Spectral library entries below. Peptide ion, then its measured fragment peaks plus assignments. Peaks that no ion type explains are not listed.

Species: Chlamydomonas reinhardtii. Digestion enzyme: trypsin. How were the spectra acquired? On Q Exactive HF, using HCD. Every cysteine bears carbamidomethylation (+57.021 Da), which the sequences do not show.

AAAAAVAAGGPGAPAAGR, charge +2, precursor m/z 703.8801
129.066[15] "internal AG"
143.081[13] "b2"
175.119[23] "y1"
214.119[53] "b3"
232.139[12] "y2"
240.133[11] "internal APA"
285.157[64] "b4"
311.172[24] "internal APAA"
313.186[18] "internal AAAV"
328.199[22] "a5"
356.191[57] "b5"
455.260[34] "b6"
471.268[33] "y5"
526.298[20] "b7"
696.376[31] "y8"
753.402[30] "y9"
810.421[81] "y10"
881.466[53] "y11"
952.498[100] "y12"
1051.558[20] "y13"
How sure: 0.99

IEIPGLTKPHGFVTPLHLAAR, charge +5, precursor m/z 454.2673
102.055[6] "Imm-E"
110.072[56] "Imm-H"
120.081[9] "Imm-F"
127.087[5] "internal PG-CO"
143.118[7] "internal GL-CO"
155.081[23] "internal PG"
171.113[3] "internal GL"
175.119[8] "y1"
177.102[4] "internal GF-CO"
183.149[7] "internal IP-CO"
205.097[3] "internal GF"
211.143[4] "internal IP"
212.140[3] "internal TK-H2O"
215.139[100] "a2"
230.150[10] "internal TK"
235.119[11] "internal PH"
243.134[33] "b2"
251.150[3] "internal LH"
268.165[9] "internal IPG"
284.171[29] "y5²⁺"
317.193[21] "y3"
369.212[4] "internal PGLT"
389.240[20] "y7²⁺"
430.277[39] "y4"
439.765[10] "y8²⁺"
497.307[4] "internal PGLTK"
548.984[6] "y15³⁺"
567.336[25] "y5"
586.676[5] "y16³⁺"
591.341[5] "y11²⁺"
605.684[15] "y17³⁺"
638.036[8] "y18³⁺"
659.879[7] "y12²⁺"
660.375[7] "y12²⁺+i"
680.424[5] "y6"
699.389[5] "y13-H2O²⁺"
708.397[8] "y13²⁺"
777.472[31] "y7"
878.519[11] "y8"
977.584[6] "y9"
1181.685[6] "y11"
How sure: 0.99

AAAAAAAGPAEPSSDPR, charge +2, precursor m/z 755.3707
115.087[2] "a2"
143.082[6] "b2"
169.097[5] "internal PA"
175.119[13] "y1"
214.119[21] "b3"
226.118[3] "internal AGP"
257.161[6] "a4"
272.172[100] "y2"
285.156[23] "b4"
297.156[2] "internal AAGP"
328.197[8] "a5"
356.193[21] "b5"
399.235[4] "a6"
427.230[16] "b6"
498.264[2] "b7"
658.314[10] "y6"
787.352[2] "y7"
955.446[13] "y9"
1012.470[17] "y10"
1083.506[9] "y11"
1154.545[7] "y12"
1225.591[3] "y13"
How sure: 0.99